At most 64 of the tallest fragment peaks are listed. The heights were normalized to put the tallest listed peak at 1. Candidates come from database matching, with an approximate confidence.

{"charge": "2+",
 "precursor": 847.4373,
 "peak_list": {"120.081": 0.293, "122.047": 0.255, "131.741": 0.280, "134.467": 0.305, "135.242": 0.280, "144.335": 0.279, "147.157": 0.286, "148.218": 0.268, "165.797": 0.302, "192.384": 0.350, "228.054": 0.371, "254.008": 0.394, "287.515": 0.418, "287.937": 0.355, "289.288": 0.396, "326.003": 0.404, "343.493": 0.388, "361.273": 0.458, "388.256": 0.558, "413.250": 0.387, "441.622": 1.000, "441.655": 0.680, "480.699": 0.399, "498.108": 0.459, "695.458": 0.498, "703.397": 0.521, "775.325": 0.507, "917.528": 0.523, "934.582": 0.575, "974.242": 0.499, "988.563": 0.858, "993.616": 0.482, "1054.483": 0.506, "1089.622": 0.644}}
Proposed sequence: EVDFNTATLSDILQK [90%]
Mods: none | Explained intensity: 22% | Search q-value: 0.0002 | Order not shown by the fragments: E1-N5, T8-L9, S10-I12, L13-K15
Fragment ions:
  388.256 y3
  703.397 y6
  917.528 y8
  988.563 y9
  1089.622 y10
  120.081 F immonium

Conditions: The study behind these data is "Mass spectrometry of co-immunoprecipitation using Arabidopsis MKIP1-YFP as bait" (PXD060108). Species sampled: Arabidopsis thaliana. The sample: strain: Col-0; extract: anti-YFP co-immunoprecipitate. Proteolytic enzyme: trypsin. Source instrument: Q Exactive. Peaks come from MaxQuant's processed lists, in which most multiply charged fragments are given as 1+.